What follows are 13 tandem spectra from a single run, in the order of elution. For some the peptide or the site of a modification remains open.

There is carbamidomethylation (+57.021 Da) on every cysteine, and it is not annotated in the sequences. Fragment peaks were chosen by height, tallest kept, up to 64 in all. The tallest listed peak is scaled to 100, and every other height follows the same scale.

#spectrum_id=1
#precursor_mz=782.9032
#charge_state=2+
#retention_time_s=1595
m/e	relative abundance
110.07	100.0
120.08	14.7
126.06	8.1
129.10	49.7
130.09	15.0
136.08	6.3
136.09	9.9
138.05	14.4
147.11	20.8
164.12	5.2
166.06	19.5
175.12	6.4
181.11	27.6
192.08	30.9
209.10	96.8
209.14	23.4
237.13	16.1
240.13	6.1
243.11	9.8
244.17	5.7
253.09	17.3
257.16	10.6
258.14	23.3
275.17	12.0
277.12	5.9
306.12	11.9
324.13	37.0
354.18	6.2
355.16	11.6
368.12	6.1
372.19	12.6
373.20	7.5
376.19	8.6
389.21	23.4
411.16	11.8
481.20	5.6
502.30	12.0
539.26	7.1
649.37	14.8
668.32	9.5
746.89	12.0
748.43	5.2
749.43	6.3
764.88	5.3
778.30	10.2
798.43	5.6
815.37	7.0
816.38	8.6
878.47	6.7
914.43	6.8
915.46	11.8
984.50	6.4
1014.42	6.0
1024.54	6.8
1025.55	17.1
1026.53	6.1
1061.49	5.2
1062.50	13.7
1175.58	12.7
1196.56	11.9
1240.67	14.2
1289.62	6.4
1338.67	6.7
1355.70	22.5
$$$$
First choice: AHDSKFEVFLNQK selected as M+2 (very high)
Elemental formula: C71H107N19O21
Bond coverage: 10 of 12
Order not fixed by the main ion series: A1-H2, F6-E7
Explained peaks: y1 (147.11), y2 (275.17), y3 (389.21), y4 (502.30), y5 (649.37), y6 (748.43), b2 (209.10), b3 (324.13), b4 (411.16), b5 (539.26), b7 (815.37), b8 (914.43), y1-H2O (129.10), y1-NH3 (130.09), y2-H2O (257.16), y2-NH3 (258.14), y3-NH3 (372.19), b3-H2O (306.12), b6-H2O (668.32), a2 (181.11), int. NQ (243.11), int. HD (253.09), int. FE (277.12), int. FEV (376.19), imm H (110.07), imm F (120.08), y6 isotope (749.43), b7 isotope (816.38)

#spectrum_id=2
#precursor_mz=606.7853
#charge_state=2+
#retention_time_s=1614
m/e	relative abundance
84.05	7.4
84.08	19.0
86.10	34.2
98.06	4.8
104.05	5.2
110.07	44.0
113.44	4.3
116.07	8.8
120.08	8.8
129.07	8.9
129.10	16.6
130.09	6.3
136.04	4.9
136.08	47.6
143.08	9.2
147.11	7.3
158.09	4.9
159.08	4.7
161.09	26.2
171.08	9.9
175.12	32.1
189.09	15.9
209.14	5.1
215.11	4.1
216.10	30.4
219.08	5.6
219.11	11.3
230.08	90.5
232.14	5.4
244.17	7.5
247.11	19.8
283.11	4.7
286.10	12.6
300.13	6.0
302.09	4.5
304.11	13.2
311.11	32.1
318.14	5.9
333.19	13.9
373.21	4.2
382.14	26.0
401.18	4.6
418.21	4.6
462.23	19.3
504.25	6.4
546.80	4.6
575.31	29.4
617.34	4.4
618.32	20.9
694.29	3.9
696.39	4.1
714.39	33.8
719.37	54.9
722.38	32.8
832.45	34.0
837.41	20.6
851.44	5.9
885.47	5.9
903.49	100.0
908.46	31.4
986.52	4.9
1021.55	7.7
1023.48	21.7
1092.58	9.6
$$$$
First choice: TSDADFIETGR selected as M+1 (very high)
Elemental formula: C50H78N14O21
Bond coverage: 9 of 10
Order not fixed by the main ion series: T1-S2
Explained peaks: y1 (175.12), y2 (232.14), y3 (333.19), y4 (462.23), y5 (575.31), y6 (722.38), y7 (837.41), y9 (1023.48), b2 (189.09), b3 (304.11), y1-NH3 (158.09), y2-NH3 (215.11), b2-H2O (171.08), b3-H2O (286.10), a2 (161.09), imm E-H2O (84.05), imm L/I (86.10), imm F (120.08)

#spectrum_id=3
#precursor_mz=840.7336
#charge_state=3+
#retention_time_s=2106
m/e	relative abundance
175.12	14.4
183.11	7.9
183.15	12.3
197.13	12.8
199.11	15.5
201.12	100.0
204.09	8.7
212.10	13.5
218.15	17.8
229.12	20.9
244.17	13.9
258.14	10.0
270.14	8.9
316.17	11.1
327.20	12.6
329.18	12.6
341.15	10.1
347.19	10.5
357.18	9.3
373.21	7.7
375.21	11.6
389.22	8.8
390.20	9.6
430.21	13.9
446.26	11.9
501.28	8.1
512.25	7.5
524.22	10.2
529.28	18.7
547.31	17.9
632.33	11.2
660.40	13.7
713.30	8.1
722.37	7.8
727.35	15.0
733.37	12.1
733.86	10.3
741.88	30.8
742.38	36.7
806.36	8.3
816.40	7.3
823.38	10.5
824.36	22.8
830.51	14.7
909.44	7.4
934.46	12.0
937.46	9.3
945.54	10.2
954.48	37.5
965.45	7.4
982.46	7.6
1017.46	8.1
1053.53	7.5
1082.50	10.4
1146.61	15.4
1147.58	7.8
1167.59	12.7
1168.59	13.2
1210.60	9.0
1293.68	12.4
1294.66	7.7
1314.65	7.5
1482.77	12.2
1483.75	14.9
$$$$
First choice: DIQEDTWNSHFSNN[Deamidated]GILTVEAK selected as M+1 (high)
Elemental formula: C109H163N29O40
Bond coverage: 14 of 21
Order not fixed by the main ion series: D1-I2, D5-T6, N8-H10, S12-N13, G15-I16, A21-K22
Explained peaks: y2 (218.15), y3 (347.19), y4 (446.26), y5 (547.31), y6 (660.40), y8 (830.51), y9 (945.54), y11 (1146.61), y12 (1293.68), y15^2 (816.40), y16^2 (909.44), y18^2 (1017.46), b2 (229.12), b3 (357.18), a2 (201.12), a3 (329.18)

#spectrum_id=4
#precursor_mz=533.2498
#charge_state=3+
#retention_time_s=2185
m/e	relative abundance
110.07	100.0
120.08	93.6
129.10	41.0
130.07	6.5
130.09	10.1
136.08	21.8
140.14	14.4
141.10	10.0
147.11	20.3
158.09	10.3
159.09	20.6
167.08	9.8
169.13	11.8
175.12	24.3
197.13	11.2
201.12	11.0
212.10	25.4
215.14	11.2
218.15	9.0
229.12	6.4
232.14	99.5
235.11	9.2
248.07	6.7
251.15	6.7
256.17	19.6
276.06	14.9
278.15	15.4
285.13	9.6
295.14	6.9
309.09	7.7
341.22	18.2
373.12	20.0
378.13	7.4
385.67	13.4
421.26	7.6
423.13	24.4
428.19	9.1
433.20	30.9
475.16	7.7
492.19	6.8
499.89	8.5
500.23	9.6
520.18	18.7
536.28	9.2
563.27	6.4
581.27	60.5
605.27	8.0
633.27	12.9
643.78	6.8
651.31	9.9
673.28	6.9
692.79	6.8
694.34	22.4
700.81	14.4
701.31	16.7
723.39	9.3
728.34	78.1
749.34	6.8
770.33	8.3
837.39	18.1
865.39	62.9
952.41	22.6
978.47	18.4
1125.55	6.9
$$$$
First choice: VPN[Deamidated]CFIHFFSDGR selected as M+1 (high)
Elemental formula: C73H101N19O20S
Bond coverage: 9 of 12
Order not fixed by the main ion series: N3-C4, F9-D11
Explained peaks: y1 (175.12), y2 (232.14), y5 (581.27), y6 (728.34), y7 (865.39), y7^2 (433.20), y8 (978.47), y9 (1125.55), y11^2 (700.81), y12^2 (749.34), y12^3 (499.89), b2 (197.13), y1-NH3 (158.09), b8-NH3^2 (500.23), a2 (169.13), int. FS (235.11), int. N[Deamidated]C-CO (248.07), int. IH (251.15), int. N[Deamidated]C (276.06), int. HF (285.13), int. FF (295.14), int. PN[Deamidated]C (373.12), int. N[Deamidated]CF (423.13), int. PN[Deamidated]CF (520.18), int. PN[Deamidated]CFI (633.27), int. PN[Deamidated]CFIH (770.33), imm H (110.07), imm F (120.08), y11^2 isotope (701.31)

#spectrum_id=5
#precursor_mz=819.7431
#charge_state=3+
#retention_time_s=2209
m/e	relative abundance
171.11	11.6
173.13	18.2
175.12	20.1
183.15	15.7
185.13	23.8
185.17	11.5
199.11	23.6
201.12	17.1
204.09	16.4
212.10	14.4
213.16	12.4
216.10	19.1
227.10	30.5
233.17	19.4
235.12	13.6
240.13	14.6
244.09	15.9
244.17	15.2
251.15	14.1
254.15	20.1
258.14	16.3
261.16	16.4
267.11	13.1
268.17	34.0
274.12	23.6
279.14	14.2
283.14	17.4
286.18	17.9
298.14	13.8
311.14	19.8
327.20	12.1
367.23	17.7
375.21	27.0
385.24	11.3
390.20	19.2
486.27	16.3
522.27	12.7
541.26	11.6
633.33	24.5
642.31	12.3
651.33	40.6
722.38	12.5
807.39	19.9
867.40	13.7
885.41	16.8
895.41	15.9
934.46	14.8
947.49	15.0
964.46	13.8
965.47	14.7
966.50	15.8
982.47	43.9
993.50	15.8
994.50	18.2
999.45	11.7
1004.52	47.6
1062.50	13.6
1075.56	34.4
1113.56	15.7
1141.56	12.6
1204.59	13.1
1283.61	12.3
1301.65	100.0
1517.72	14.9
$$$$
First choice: IATVLFYMSQ[Deamidated]PEAGGGTVFTTHK selected as M+1 (high)
Elemental formula: C112H170N26O34S
Bond coverage: 11 of 22
Order not fixed by the main ion series: I1-A2, L5-M8, S9-Q10, G15-V18, T20-K23
Explained peaks: y4 (486.27), y5 (633.33), y9 (947.49), y10 (1004.52), y11 (1075.56), y12 (1204.59), y13 (1301.65), y13^2 (651.33), y15 (1517.72), b2 (185.13), b3 (286.18), b4 (385.24), y13-H2O^2 (642.31), b3-H2O (268.17), b4-H2O (367.23), int. GGT (216.10), int. GTV-H2O (240.13), int. GTV (258.14), int. PEA (298.14)

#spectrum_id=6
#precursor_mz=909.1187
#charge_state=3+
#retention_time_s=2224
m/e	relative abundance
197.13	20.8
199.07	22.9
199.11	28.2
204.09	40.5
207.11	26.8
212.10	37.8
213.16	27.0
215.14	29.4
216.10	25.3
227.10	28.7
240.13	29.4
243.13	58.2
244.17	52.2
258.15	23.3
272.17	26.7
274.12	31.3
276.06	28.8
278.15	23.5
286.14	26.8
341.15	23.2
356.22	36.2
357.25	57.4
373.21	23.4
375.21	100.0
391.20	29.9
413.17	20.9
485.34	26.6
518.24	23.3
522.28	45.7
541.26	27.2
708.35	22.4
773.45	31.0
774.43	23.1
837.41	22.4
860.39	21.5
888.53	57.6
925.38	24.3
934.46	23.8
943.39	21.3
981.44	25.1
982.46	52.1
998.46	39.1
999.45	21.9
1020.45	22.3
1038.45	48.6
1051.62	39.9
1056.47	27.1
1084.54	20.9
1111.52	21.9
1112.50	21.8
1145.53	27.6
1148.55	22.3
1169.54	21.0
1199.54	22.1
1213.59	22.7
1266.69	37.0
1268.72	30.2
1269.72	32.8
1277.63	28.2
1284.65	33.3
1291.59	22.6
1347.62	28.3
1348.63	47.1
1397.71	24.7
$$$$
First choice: ESPEEHFSLLGTMSQYFQQKPIK selected as M+1 (high)
Elemental formula: C123H186N30O38S
Bond coverage: 8 of 22
Order not fixed by the main ion series: E1-S8, G11-T12, S14-Y16, F17-Q19, P21-K23
Explained peaks: y3 (357.25), y4 (485.34), y7 (888.53), y10 (1266.69), y11 (1397.71), b8 (943.39), b9 (1056.47), b10 (1169.54), b2-H2O (199.07), b8-H2O (925.38), b9-H2O (1038.45), a3 (286.14)

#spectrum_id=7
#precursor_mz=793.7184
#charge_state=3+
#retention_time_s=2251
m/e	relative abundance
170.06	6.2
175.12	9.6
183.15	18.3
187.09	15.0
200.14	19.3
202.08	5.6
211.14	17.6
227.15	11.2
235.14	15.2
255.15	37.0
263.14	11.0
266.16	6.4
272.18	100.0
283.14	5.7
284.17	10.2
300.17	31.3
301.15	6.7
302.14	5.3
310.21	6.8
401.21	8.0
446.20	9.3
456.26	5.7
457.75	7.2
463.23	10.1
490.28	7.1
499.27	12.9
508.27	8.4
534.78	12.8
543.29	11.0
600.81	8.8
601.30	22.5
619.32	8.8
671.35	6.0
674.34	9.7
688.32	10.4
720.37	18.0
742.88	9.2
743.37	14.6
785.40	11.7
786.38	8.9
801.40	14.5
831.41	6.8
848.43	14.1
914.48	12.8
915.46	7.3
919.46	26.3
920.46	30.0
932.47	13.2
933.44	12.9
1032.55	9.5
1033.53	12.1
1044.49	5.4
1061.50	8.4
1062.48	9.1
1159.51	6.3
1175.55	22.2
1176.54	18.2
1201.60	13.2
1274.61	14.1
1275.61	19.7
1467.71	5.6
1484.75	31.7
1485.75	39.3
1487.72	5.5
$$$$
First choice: WIYVNSMPIVNEFN[Deamidated]QSTAHK (moderate); or WIYVN[Deamidated]SMPIVNEFNQSTAHK (very low)
Explained peaks (top candidate): y2 (284.17), y4 (456.26), y5 (543.29), y6 (671.35), y7 (786.38), y8 (933.44), y9 (1062.48), y10 (1176.54), y11 (1275.61), y13 (1485.75), y13^2 (743.37), b2 (300.17), b3 (463.23), y2-H2O (266.16), y5-H2O^2 (263.14), y9-H2O (1044.49), y10-NH3 (1159.51), y13-H2O (1467.71), a2 (272.18), int. VNS (301.15), int. PIV (310.21)

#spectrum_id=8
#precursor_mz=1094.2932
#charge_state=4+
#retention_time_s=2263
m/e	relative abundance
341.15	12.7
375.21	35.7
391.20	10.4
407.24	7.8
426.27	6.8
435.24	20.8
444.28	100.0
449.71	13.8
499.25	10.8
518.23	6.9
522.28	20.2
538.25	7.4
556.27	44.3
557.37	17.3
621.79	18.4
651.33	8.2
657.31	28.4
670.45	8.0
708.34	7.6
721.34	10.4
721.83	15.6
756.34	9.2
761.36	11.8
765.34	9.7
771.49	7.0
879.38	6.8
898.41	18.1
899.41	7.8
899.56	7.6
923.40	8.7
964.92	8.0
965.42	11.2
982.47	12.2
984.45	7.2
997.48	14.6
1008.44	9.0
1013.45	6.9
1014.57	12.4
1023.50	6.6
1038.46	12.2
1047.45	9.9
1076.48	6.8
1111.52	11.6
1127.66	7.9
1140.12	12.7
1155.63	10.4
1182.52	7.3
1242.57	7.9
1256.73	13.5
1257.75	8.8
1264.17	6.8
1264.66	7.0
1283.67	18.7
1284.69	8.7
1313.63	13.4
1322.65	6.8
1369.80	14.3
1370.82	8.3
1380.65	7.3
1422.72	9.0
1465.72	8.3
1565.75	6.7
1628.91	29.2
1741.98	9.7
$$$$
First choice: TPVHPNDHVNMAQ[Deamidated]SSNDTFPTAMHISTAIEIDQTLLPSLK selected as M+2 (low); or TPVHPNDHVNMAQSSN[Deamidated]DTFPTAMHISTAIEIDQTLLPSLK selected as M+2 (very low); or TPVHPNDHVNMAQSSNDTFPTAMHISTAIEIDQTLLPSLK selected as M+3 (very low)
Deamidation and a 13C precursor both add about 1 Da.
Explained peaks (top candidate): y4 (444.28), y5 (557.37), y6 (670.45), y7 (771.49), y8 (899.56), y9 (1014.57), y10 (1127.66), y11 (1256.73), y12 (1369.80), y15 (1628.91), y16 (1741.98), y21^2 (1140.12), y23^2 (1264.17), y27^2 (1465.72), b4 (435.24), b7 (761.36), b8 (898.41), b8^2 (449.71), b9 (997.48), b9^2 (499.25), b10 (1111.52), b10^2 (556.27), b11 (1242.57), b11^2 (621.79), b12 (1313.63), b12^2 (657.31), b13^2 (721.83), b14^2 (765.34), b17^2 (923.40), b19^2 (1047.45), y4-H2O (426.27), b14-H2O^2 (756.34), b18-H2O^2 (964.92), b19-H2O^2 (1038.46), a4 (407.24), int. PTAMHI (651.33), b18-H2O^2 isotope (965.42)

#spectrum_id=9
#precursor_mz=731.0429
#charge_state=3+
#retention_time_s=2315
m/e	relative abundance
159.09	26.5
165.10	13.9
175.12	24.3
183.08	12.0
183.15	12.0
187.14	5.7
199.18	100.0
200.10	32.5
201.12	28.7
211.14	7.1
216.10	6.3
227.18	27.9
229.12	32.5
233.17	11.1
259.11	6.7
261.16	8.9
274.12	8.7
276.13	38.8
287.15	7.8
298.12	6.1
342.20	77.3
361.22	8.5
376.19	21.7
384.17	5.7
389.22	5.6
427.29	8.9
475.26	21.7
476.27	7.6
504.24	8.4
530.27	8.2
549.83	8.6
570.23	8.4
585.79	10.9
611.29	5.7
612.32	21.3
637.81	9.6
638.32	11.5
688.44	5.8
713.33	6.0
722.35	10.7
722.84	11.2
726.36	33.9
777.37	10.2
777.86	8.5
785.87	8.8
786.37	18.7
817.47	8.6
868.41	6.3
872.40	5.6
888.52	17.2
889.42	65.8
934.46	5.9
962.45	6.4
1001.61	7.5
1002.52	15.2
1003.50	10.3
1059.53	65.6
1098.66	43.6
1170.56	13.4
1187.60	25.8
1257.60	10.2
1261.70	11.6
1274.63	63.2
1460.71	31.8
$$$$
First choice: LIDLFQWSQGIYNHNSVR selected as M+1 (very high)
Elemental formula: C100H148N28O28
Bond coverage: 14 of 17
Order not fixed by the main ion series: F5-Q6, S16-V17
Explained peaks: y1 (175.12), y3 (361.22), y4 (475.26), y5 (612.32), y6 (726.36), y7 (889.42), y8 (1002.52), y9 (1059.53), y9^2 (530.27), y10 (1187.60), y11 (1274.63), y11^2 (637.81), y12 (1460.71), y14^2 (868.41), b2 (227.18), b3 (342.20), y7-NH3 (872.40), y10-NH3 (1170.56), y10-NH3^2 (585.79), y11-NH3 (1257.60), y12-NH3^2 (722.35), y13-H2O^2 (785.87), y13-NH3^2 (786.37), a2 (199.18), int. ID-CO (201.12), int. SQ (216.10), int. ID (229.12), int. LF-CO (233.17), int. LF (261.16), int. WS (274.12), int. FQ (276.13), int. DLF (376.19), int. LFQ (389.22), int. DLFQ (504.24), imm W (159.09), y11^2 isotope (638.32)

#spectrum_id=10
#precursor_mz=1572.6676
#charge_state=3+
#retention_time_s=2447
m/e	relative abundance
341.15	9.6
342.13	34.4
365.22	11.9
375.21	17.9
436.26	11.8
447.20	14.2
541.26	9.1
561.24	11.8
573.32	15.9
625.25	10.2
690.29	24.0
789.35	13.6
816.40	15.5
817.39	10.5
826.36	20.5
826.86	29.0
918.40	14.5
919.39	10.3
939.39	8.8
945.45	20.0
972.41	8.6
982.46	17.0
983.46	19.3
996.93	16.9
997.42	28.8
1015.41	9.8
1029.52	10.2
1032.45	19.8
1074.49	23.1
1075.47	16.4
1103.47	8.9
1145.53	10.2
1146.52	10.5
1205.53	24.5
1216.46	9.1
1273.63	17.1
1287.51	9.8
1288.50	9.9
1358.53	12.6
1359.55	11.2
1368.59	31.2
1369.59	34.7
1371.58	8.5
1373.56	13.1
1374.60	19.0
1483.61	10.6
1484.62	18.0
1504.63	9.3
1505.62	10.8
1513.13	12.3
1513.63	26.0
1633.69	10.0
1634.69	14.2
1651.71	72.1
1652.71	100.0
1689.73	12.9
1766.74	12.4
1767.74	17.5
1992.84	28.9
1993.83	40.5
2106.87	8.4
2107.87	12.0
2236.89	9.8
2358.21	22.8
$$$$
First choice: LSETQCGYYCISNLPWYNEVEN[Deamidated]PEDPADYMEENEHAAFK selected as M+2 (moderate); or LSETQCGYYCISNLPWYN[Deamidated]EVENPEDPADYMEENEHAAFK selected as M+2 (very low)
Explained peaks (top candidate): y3 (365.22), y4 (436.26), y5 (573.32), y7 (816.40), y8 (945.45), y9 (1074.49), y10 (1205.53), y11 (1368.59), y12 (1483.61), y14 (1651.71), y14^2 (826.36), y15 (1766.74), y17 (1992.84), y17^2 (996.93), y18 (2107.87), y19 (2236.89), y23^2 (1371.58), y25^2 (1513.13), b8 (939.39), b14 (1689.73), y14-H2O (1633.69), y14-NH3 (1634.69), y25-NH3^2 (1504.63), b5-H2O (541.26), b11-NH3 (1358.53), int. EN[Deamidated]P (342.13), int. PWY (447.20), int. PEDPAD (625.25), int. PWYNE (690.29), y14^2 isotope (826.86), y11 isotope (1369.59), y12 isotope (1484.62), y25^2 isotope (1513.63), y14 isotope (1652.71), y15 isotope (1767.74), y17 isotope (1993.83)

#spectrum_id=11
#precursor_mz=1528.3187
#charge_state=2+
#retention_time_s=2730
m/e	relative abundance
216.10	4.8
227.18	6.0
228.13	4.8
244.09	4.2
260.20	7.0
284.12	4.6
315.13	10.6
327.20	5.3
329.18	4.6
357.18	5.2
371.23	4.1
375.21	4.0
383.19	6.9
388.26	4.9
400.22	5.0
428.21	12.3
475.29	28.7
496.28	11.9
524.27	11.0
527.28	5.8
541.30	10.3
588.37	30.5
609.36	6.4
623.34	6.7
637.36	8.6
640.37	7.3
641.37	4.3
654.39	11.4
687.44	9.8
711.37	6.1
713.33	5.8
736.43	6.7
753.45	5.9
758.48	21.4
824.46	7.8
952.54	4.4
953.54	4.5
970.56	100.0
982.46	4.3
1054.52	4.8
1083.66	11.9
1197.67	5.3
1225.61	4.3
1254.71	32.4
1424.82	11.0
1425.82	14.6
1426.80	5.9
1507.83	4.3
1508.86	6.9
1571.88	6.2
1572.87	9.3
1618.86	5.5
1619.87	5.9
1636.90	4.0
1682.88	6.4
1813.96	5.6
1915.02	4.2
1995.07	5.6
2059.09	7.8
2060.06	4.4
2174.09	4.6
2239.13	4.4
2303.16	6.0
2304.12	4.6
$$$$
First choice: LIAENLVEDGSTLQ[Deamidated]M[Oxidation]GIGNIPDAVLSQLK (moderate); or LIAENLVEDGSTLQM[Oxidation]GIGNIPDAVLSQLK selected as M+1 (very low)
Deamidation and a 13C precursor both add about 1 Da.
Explained peaks (top candidate): y2 (260.20), y3 (388.26), y4 (475.29), y5 (588.37), y6 (687.44), y7 (758.48), y9 (970.56), y10 (1083.66), y11 (1197.67), y12 (1254.71), y14 (1424.82), y17 (1813.96), y18 (1915.02), y20 (2059.09), y21 (2174.09), y22 (2303.16), b2 (227.18), b5 (541.30), b6 (654.39), b7 (753.45), b10 (1054.52), y3-NH3 (371.23), y9-H2O (952.54), y9-NH3 (953.54), y16-CH4SO (1636.90), y16-H2O (1682.88), y20-CH4SO (1995.07), b5-NH3 (524.27), b6-NH3 (637.36), b7-NH3 (736.43), b12-NH3 (1225.61), int. SQ (216.10), int. NL (228.13), int. EN (244.09), int. PDA (284.12), int. AEN (315.13), int. NLV (327.20), int. LSQ (329.18), int. ENL (357.18), int. PDAV (383.19), int. IAEN (428.21), int. PDAVL (496.28), y14 isotope (1425.82)

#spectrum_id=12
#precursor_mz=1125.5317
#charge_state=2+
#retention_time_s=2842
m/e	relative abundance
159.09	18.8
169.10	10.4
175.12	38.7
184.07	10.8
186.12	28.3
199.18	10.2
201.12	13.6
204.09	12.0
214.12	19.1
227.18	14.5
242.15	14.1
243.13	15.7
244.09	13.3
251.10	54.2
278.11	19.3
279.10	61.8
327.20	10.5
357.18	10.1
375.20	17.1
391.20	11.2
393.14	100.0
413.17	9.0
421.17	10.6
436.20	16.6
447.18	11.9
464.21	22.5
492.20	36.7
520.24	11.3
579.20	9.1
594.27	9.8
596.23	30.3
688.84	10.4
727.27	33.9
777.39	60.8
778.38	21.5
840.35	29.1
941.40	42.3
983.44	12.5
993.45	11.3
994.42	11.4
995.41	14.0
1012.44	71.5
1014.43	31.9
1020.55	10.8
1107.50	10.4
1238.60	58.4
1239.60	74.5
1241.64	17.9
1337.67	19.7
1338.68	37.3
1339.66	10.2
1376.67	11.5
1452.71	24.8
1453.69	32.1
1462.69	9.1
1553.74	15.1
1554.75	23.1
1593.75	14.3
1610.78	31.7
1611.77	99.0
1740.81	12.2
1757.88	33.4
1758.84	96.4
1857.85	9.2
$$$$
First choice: DYNVFGTDVIIATLMCCTR selected as M+1 (very high)
Elemental formula: C96H153N25O31S3
Bond coverage: 15 of 18
Order not fixed by the main ion series: D1-Y2, C17-T18
Explained peaks: y1 (175.12), y3 (436.20), y4 (596.23), y5 (727.27), y6 (840.35), y7 (941.40), y8 (1012.44), y10 (1238.60), y11 (1337.67), y12 (1452.71), y13 (1553.74), y13^2 (777.39), y14 (1610.78), b2 (279.10), b3 (393.14), b4 (492.20), y4-NH3 (579.20), y8-NH3 (995.41), y14-NH3 (1593.75), y15-NH3 (1740.81), b9-H2O (993.45), b9-NH3 (994.42), b10-NH3 (1107.50), a2 (251.10), a4 (464.21), int. NV-CO (186.12), int. II-CO (199.18), int. NV (214.12), int. II (227.18), int. YN (278.11), int. FGTD (421.17), y10 isotope (1239.60), y11 isotope (1338.68), y13 isotope (1554.75), y14 isotope (1611.77)

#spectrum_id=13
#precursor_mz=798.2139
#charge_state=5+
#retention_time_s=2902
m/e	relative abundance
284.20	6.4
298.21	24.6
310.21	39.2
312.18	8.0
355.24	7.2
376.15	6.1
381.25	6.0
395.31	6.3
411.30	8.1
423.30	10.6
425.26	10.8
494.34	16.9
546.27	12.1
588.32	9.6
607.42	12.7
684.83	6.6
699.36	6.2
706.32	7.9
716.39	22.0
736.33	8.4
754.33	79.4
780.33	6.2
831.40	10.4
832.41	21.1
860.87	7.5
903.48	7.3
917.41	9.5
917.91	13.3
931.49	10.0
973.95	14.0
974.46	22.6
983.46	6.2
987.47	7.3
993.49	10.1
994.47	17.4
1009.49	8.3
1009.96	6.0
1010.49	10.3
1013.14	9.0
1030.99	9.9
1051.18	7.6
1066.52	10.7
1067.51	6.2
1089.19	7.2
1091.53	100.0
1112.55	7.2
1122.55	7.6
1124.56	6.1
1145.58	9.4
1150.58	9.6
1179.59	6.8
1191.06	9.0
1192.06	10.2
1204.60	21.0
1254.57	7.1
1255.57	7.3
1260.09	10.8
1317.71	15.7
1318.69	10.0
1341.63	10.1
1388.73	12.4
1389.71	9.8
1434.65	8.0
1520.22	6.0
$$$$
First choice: NIPVILALIGIWYHN[Deamidated]FFGCETHALLPYDQYLHR selected as M+2 (low); or NIPVILALIGIWYHNFFGCETHALLPYDQYLHR selected as M+3 (very low); or N[Deamidated]IPVILALIGIWYHNFFGCETHALLPYDQYLHR selected as M+2 (very low)
Deamidation and a 13C precursor both add about 1 Da.
Explained peaks (top candidate): y2 (312.18), y3 (425.26), y4 (588.32), y5 (716.39), y6 (831.40), y7 (994.47), y8 (1091.53), y8^2 (546.27), y9 (1204.60), y10 (1317.71), y11 (1388.73), y20^2 (1260.09), y21^2 (1341.63), y22^2 (1434.65), y25^3 (1051.18), y27^3 (1112.55), y5-NH3 (699.36), int. LIG (284.20), int. ILA (298.21), int. IPV (310.21), int. ALIG (355.24), int. PYD (376.15), int. ILAL (411.30), int. IPVI (423.30), int. PVILA (494.34), int. PVILAL (607.42), y6 isotope (832.41)

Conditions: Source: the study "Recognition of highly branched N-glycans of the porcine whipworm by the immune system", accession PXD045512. The origin of the sample is Trichuris suis. The study characterises N-glycans of the porcine whipworm Trichuris suis and tests their recognition by lectins, C-reactive protein and infected pig sera using a natural glycan microarray. The deposited LC-MS/MS run is a proteomic identification of a selected SDS-PAGE gel band from worm material. SDS-PAGE band excised, reduced, alkylated, in-gel trypsin digestion; nano-LC on Acclaim PepMap C18 (25 cm) with acetonitrile/formic acid gradient; Q Exactive HF Orbitrap, positive mode, top-10 HCD data-dependent acquisition. Proteins were digested with trypsin.